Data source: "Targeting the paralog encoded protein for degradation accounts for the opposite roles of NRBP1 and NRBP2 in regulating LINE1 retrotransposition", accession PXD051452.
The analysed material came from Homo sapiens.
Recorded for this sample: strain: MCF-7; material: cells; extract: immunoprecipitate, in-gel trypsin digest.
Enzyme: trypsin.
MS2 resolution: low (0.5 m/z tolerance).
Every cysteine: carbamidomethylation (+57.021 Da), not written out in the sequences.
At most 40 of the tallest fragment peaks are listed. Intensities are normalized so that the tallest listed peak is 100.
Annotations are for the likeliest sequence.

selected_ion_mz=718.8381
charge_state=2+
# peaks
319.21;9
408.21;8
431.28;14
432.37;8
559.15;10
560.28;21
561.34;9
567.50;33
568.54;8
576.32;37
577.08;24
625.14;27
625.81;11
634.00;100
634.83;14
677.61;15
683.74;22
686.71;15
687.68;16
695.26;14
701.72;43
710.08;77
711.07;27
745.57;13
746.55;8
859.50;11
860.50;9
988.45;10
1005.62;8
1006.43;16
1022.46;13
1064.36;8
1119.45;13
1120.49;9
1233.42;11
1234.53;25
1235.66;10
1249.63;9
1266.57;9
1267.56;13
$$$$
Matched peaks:
ion	m/z
y4	431.28
y5	560.28
y5 13C	561.34
y10-H2O++	567.50
y10++	576.32
y11++	634.00
precursor-H2O++	710.08
y8	859.50
b9-H2O	988.45
b9	1006.43
y9	1022.46
b10	1119.45
b10 13C	1120.49
b11	1233.42
y11	1266.57
Putative IDs:
1. AVDEM[Dioxidation]NGKELNGK 0.90
Modified residues: dioxidation on M5
Chemical formula: C57H97N17O24S
Intensity explained: 50%
Cleavages seen: 8 of 12
Precursor neutral mass: 1435.662 Da
Residues the ladder does not order: A1-V2, N6-K8, G12-K13